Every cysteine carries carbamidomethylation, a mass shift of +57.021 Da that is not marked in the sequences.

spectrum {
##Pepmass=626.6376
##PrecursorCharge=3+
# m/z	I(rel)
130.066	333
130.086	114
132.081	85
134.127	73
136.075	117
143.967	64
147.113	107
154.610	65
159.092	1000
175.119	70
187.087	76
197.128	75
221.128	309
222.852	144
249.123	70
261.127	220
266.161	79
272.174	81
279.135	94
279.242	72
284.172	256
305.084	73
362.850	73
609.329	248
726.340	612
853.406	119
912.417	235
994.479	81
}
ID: VERDPEWLDEPVEHK [90%]
PTMs: none
Molecular formula: C83H124N22O28
Calculated monoisotopic mass: 1876.8955 Da
Precursor mass error: -2.4 ppm
Intensity explained: 58%
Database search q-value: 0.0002
Protein match: Uncharacterized protein (SMACR_00867, A0A8S9A678)
Protein positions: 298-312
Organism: Sordaria macrospora
Observed mass: 1876.891 Da
Order taken from the database: V1-E6, D9-E10, P11-E13
What each peak is:
- y1-NH3, 130.086
- y1, 147.113
- imm(W), 159.092
- int PV, 197.128
- y2-H2O, 266.161
- y2, 284.172
- y5, 609.329
- b6, 726.340
- y7, 853.406
- b7, 912.417

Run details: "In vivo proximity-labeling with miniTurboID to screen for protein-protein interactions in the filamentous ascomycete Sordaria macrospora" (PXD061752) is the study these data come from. Taxon: Sordaria macrospora. Proximity labeling (BioID) with a smaller miniTurboID biotin ligase was tested in the filamentous fungus Sordaria macrospora, using the STRIPAK interactor SCI1 as bait. Strains expressing SCI1-TurboID, SCI1-miniTurboID (complementing a sci1 deletion) or free TurboID (control) were grown in three biological replicates, and biotinylated proteins were enriched and identified by label-free LC-MS. Recorded for this sample: material: mycelium, biotin affinity-enriched proteins; medium: Biomalt maize medium. The proteins were cleaved with trypsin. MS/MS acquired on Q Exactive HF. Fragments with a clear isotope pattern were recalculated as singly charged ions.